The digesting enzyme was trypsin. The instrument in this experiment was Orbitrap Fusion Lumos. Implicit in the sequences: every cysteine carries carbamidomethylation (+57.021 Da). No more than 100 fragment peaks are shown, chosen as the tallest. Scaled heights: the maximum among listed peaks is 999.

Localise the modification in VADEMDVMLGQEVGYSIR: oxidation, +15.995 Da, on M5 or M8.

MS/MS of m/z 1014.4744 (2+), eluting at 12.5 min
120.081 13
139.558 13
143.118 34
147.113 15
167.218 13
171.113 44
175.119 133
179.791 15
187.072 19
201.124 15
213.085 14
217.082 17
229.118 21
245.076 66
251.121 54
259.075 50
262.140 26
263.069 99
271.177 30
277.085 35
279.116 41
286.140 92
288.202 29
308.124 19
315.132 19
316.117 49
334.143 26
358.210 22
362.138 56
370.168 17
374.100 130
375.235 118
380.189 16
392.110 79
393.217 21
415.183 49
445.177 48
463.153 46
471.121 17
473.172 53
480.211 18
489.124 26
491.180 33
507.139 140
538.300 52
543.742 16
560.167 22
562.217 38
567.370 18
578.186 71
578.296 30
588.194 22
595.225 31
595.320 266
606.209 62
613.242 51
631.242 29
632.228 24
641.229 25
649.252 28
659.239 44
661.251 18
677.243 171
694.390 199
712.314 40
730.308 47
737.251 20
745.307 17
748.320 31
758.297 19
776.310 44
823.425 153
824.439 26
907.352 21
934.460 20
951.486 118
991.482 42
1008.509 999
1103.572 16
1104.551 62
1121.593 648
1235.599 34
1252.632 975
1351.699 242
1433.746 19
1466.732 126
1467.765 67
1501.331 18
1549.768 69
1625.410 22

The residue carrying it is M5: VADEM[Oxidation]DVMLGQEVGYSIR. Placement on M5 fits b6 at 677.243, y11 at 1252.632 and y12 at 1351.699; placement on M8 does not.

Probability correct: 99%
Annotated peaks: 175.119 [y1], 288.202 [y2], 375.235 [y3], 538.300 [y4], 595.320 [y5], 694.390 [y6], 823.425 [y7], 951.486 [y8], 1008.509 [y9], 1121.593 [y10], 1252.632 [y11], 1351.699 [y12], 1466.732 [y13], 171.113 [b2], 286.140 [b3], 415.183 [b4], 562.217 [b5], 677.243 [b6], 776.310 [b7], 907.352 [b8], 271.177 [y2-NH3], 358.210 [y3-NH3], 578.296 [y5-NH3], 934.460 [y8-NH3], 991.482 [y9-NH3], 1103.572 [y10-H2O], 1235.599 [y11-NH3], 1549.768 [y14-CH4SO], 613.242 [b6-CH4SO], 659.239 [b6-H2O], 712.314 [b7-CH4SO], 758.297 [b7-H2O], 143.118 [a2], 649.252 [a6], 748.320 [a7], 187.072 [int(AD)], 201.124 [int(SI)], 217.082 [int(DE-CO)], 229.118 [int(EV)], 245.076 [int(DE)], 259.075 [int(EM[Oxidation]-H2O)], 263.069 [int(M[Oxidation]D)], 277.085 [int(EM[Oxidation])], 308.124 [int(GYS)], 315.132 [int(GQE)], 362.138 [int(M[Oxidation]DV)], 374.100 [int(DEM[Oxidation]-H2O)], 392.110 [int(DEM[Oxidation])], 491.180 [int(EM[Oxidation]DV)], 507.139 [int(DEM[Oxidation]D)]